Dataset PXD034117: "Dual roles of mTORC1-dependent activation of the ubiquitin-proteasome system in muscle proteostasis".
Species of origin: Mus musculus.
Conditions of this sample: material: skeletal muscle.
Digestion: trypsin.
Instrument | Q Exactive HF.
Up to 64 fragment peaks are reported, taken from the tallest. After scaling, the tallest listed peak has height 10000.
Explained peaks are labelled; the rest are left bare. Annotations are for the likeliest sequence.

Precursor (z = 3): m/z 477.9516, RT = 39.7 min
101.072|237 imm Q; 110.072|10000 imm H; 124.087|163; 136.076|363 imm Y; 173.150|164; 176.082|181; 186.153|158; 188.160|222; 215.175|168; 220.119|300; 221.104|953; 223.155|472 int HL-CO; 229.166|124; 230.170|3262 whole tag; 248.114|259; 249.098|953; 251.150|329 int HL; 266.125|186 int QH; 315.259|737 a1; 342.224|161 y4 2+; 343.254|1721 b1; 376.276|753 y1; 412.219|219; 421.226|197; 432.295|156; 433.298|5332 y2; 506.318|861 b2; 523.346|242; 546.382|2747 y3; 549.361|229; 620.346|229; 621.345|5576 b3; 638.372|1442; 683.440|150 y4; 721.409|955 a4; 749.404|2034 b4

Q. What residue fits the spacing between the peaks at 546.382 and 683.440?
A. That is a gap of 137.058, so it matches histidine (H) (residue mass 137.059).

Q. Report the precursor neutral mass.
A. The m/z less the proton mass (1.00728), all multiplied by 3, is 1430.833 Da.

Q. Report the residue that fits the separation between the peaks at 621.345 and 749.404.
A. With a residue mass of 128.059, glutamine (Q) matches the gap of 128.059.

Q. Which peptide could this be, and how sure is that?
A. (tmt)-LYDQHLGK(tmt)
Confidence: confident

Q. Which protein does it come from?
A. Myosin-3 (Myh3, P13541), residues 553 to 560; it is shared, with other genes numbering 2.